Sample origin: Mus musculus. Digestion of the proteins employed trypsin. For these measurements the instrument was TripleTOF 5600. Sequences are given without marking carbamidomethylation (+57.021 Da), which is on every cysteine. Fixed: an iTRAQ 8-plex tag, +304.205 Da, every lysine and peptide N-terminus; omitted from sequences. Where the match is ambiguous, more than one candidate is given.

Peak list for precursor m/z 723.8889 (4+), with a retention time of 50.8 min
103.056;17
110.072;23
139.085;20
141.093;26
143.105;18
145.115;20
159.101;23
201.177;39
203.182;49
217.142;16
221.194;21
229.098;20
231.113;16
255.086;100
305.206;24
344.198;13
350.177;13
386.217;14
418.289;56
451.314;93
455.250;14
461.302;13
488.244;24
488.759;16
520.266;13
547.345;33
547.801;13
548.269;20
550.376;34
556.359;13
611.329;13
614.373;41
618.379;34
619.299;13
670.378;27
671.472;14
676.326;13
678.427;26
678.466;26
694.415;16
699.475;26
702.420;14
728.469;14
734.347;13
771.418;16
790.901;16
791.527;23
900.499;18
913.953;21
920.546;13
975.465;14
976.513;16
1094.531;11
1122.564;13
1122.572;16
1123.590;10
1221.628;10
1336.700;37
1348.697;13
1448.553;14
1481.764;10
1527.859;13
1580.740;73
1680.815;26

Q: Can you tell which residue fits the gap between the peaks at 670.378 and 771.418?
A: Peak-to-peak difference 101.040; matches threonine (T), residue mass 101.048.

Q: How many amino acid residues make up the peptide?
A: It has 20 residues.

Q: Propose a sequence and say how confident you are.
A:
1) LHDTFGFVDEDVFFQLGAVK, probability 0.99

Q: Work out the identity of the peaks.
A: 451.314 is y1, 550.376 is y2, 791.527 is y5, 418.289 is b1, 670.378 is b3, 771.418 is b4, 386.217 is b4(2+), 1122.572 is b7, 611.329 is b8(2+), 1336.700 is b9, 1580.740 is b11, 913.953 is b13(2+), 1221.628 is b19(2+), 900.499 is b5-H2O, 110.072 is immonium H